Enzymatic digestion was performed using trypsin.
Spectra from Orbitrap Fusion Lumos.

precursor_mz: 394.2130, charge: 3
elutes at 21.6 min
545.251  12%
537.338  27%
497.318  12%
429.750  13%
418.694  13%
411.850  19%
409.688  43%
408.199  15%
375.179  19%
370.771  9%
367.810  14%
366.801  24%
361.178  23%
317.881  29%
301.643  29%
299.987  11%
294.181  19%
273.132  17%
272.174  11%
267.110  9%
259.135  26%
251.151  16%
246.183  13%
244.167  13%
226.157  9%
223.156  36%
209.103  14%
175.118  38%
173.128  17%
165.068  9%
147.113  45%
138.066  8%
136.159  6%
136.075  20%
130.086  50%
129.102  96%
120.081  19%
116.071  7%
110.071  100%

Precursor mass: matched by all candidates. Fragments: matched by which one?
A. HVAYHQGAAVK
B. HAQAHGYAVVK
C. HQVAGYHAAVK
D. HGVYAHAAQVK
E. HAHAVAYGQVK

B fits best.

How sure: 99%
Peak assignments:
| m/z | ion |
|---|---|
| 110.071 | imm. H |
| 129.102 | y1-H2O |
| 130.086 | y1-NH3 |
| 136.075 | imm. Y |
| 147.113 | y1 |
| 173.128 | y3++ |
| 209.103 | b2 |
| 246.183 | y2 |
| 273.132 | b5++ |
| 301.643 | b6++ |
| 408.199 | b4 |
| 409.688 | b8-H2O++ |
| 418.694 | b8++ |